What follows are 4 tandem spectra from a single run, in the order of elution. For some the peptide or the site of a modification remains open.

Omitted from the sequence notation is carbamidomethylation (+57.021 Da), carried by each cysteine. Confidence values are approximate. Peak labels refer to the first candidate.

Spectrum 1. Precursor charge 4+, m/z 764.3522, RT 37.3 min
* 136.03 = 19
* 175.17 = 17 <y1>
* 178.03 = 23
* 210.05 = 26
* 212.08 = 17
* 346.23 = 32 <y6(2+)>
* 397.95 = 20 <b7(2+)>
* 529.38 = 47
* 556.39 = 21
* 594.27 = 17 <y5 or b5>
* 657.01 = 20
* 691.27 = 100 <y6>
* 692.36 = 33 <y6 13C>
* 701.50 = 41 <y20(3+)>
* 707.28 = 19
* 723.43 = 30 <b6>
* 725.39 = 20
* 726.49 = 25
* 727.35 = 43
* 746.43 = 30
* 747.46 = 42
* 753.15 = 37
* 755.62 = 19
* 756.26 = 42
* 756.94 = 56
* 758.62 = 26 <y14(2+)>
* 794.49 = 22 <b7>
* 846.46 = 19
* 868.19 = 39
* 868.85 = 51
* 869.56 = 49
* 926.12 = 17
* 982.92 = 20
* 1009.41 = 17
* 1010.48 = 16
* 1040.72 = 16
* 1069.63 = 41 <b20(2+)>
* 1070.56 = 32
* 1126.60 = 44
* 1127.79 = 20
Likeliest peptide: HQEAQEACSSQGLILHGSGM[Oxidation]LLPCGSDR
Confidence: very likely, 90%
Chemical formula: C123H200N40O45S3
Precursor error: +1.4 ppm
Share of listed intensity explained: 31%
Taxon: Homo sapiens

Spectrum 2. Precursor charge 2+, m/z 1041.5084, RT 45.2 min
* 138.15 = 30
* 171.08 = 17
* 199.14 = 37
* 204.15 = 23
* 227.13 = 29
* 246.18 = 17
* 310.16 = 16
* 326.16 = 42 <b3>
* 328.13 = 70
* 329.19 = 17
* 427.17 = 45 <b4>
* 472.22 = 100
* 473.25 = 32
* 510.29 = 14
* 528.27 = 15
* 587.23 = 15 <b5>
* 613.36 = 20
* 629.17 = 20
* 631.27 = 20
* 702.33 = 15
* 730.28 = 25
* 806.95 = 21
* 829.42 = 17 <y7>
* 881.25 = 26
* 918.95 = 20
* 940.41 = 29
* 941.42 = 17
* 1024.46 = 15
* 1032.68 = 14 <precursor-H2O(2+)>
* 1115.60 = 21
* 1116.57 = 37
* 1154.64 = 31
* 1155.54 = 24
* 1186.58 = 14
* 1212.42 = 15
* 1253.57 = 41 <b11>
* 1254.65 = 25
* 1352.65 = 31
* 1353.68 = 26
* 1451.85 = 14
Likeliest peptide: MPPTCSPGLRRQDWAPGR
Confidence: very likely, 90%
Chemical formula: C88H140N30O25S2
Precursor error: -1.2 ppm
Share of listed intensity explained: 17%
Taxon: Homo sapiens

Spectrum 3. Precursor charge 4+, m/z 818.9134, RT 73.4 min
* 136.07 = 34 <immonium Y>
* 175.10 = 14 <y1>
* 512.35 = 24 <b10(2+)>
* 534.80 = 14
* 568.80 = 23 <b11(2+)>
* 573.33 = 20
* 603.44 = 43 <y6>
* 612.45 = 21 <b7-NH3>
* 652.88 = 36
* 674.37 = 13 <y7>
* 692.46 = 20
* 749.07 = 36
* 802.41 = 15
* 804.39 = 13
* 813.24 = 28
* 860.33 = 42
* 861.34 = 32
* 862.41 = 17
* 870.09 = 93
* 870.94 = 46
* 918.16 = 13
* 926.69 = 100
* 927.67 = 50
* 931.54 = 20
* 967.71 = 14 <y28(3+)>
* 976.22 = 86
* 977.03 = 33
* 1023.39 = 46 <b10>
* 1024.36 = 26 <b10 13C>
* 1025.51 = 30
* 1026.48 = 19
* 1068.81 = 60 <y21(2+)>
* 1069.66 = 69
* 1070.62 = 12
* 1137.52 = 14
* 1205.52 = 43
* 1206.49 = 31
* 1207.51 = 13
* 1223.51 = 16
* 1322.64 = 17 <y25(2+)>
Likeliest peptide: AITSAQGEHQINQIALSPSGTM[Oxidation]LYAASGNAVR
Confidence: toss-up, 60%

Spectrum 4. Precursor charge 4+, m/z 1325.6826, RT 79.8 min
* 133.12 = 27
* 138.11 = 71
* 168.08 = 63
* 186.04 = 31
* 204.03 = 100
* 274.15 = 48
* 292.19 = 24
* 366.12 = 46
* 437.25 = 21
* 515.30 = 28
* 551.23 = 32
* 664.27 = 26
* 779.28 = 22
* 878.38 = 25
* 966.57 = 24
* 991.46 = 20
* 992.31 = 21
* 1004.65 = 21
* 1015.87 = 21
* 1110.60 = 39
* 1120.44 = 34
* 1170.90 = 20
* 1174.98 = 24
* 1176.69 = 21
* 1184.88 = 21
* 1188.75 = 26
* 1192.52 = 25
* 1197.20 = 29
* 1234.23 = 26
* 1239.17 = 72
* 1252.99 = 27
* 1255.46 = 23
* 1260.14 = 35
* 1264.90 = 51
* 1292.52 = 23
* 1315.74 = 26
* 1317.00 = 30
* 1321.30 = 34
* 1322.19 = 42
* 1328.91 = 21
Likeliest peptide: no confident match

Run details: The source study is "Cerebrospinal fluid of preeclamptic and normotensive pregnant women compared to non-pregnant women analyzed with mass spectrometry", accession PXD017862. Organism: Homo sapiens. Sample conditions: material: cerebrospinal fluid; clinical group: non-pregnant. The protease used was trypsin. Instrument and fragmentation method: Orbitrap Fusion Lumos, HCD. Low-resolution MS/MS; allow 0.5 m/z on fragment masses.